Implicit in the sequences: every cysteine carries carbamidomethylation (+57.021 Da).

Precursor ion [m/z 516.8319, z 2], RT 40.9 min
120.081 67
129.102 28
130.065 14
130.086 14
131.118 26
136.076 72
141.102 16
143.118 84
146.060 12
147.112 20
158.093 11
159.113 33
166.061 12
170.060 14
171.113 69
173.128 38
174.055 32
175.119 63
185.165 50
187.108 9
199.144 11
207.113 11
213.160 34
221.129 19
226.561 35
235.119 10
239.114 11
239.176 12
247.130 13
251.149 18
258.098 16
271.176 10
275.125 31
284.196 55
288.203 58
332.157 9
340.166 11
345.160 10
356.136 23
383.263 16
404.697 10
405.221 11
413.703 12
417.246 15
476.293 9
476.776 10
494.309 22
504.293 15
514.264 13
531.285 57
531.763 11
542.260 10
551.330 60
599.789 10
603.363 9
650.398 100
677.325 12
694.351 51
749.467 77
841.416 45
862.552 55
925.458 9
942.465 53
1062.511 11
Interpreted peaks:
m/z 147.112: y1 +K
m/z 494.309: y4 +PHL
m/z 551.330: y5 +G
m/z 650.398: y6 +V
m/z 749.467: y7 +V
m/z 862.552: y8 +I
m/z 171.113: b2 +AV
m/z 284.196: b3 +I
m/z 383.263: b4 +V
m/z 129.102: y1-H2O
m/z 130.086: y1-NH3
m/z 143.118: a2
m/z 405.221: int(GPHL)
Peptide: AVIVVGPHLK
ID confidence: 99%
Elemental formula: C49H85N13O11
Precursor mass error: +0.1 ppm
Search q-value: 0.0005
Source protein: DNA-directed RNA polymerase subunit beta' (rpoC, A0ABX5QT54)
Observed mass: 1031.649 Da

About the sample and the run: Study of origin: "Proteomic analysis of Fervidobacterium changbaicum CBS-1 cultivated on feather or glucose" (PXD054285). The sample originates from Fervidobacterium changbaicum. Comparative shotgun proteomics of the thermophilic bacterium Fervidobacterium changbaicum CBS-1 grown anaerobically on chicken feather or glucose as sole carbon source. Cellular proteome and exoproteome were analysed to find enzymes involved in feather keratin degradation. For digestion, trypsin was used. MS/MS acquired on Orbitrap Exploris 480.